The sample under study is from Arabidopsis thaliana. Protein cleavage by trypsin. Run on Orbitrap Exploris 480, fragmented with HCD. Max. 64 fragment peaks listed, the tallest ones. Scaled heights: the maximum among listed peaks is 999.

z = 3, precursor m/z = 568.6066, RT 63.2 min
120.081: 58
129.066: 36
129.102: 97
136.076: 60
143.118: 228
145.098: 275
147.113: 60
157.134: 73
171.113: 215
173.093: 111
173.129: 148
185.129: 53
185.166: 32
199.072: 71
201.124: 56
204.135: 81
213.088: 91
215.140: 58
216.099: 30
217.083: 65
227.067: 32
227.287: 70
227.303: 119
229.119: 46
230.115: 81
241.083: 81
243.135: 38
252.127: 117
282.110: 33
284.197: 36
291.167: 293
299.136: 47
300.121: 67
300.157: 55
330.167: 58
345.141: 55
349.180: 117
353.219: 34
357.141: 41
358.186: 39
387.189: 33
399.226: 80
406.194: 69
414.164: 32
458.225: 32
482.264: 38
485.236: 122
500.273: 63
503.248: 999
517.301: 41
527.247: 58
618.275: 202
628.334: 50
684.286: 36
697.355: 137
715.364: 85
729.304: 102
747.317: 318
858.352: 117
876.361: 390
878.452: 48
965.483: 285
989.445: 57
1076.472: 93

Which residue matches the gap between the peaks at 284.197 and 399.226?
Delta = 115.029; match: aspartate (D) (residue mass 115.027).

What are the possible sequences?
VALDTQSLEEDPDSGK
Probability correct: 0.99

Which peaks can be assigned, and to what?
{"147.11": "y1 +K", "204.14": "y2 +G", "291.17": "y3 +S", "406.19": "y4 +D", "503.25": "y5 +P", "252.13": "y5 2+", "618.28": "y6 +D", "747.32": "y7 +E", "876.36": "y8 +E", "989.45": "y9 +L", "1076.47": "y10 +S", "171.11": "b2 +VA", "284.20": "b3 +L", "399.23": "b4 +D", "500.27": "b5 +T", "628.33": "b6 +Q", "715.36": "b7 +S", "129.10": "y1-H2O", "485.24": "y5-H2O", "729.30": "y7-H2O", "858.35": "y8-H2O", "482.26": "b5-H2O", "697.36": "b7-H2O", "143.12": "a2", "157.13": "internal AL-CO", "173.13": "internal SL-CO", "185.13": "internal AL", "199.07": "internal DT-H2O", "201.12": "internal SL", "213.09": "internal DP", "215.14": "internal LE-CO", "216.10": "internal QS", "217.08": "internal DT", "229.12": "internal LD", "230.12": "internal TQ", "243.14": "internal LE", "282.11": "internal PDS-H2O", "300.12": "internal PDS", "300.16": "internal ALD", "330.17": "internal LDT", "345.14": "internal DTQ", "357.14": "internal PDSG", "458.23": "internal LDTQ"}

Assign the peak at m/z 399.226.
Identity of m/z 399.226: b4 - the first 4 residues (VALD), charge 1+.

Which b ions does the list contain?
b2, b3, b4, b5, b6 and b7.

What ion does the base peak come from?
For m/z 503.248, the assignment is y5: the last 5 residues (PDSGK), charge 1+.